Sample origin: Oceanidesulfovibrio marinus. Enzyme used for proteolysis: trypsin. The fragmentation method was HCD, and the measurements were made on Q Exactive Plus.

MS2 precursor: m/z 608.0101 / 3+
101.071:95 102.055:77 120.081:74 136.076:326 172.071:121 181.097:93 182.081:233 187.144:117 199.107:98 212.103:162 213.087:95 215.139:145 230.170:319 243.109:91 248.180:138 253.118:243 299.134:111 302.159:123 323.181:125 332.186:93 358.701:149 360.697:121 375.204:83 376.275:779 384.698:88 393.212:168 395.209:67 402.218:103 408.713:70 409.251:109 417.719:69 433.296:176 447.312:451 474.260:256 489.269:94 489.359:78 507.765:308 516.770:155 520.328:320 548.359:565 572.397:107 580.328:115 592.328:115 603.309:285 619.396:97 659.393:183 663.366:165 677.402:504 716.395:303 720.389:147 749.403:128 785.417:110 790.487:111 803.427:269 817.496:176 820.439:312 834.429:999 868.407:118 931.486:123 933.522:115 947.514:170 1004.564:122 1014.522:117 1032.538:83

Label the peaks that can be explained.
y1 376.28; y2 447.31; y3 548.36; y4 677.40; y5 790.49; b2 489.27; b3 603.31; b4 716.40; b5 803.43; b6 931.49; b7 1032.54; y4-18 659.39; b5-18 785.42; b7-18 1014.52; imm(Q) 101.07; imm(E) 102.06; intact tag 230.17

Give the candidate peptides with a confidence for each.
* (tmt)-C(cam)VNLSQTLETAK(tmt) (prob. 99%)

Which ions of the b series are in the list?
b2, b3, b4, b5, b6 and b7.

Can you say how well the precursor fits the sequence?
Error in ppm: +0.7 (calculated m/z 608.0097).

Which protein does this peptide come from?
RNA methyltransferase (E8L03_14230, A0ABX6NIY7), residues 164 to 175 (other genes whose proteins hold it: 1).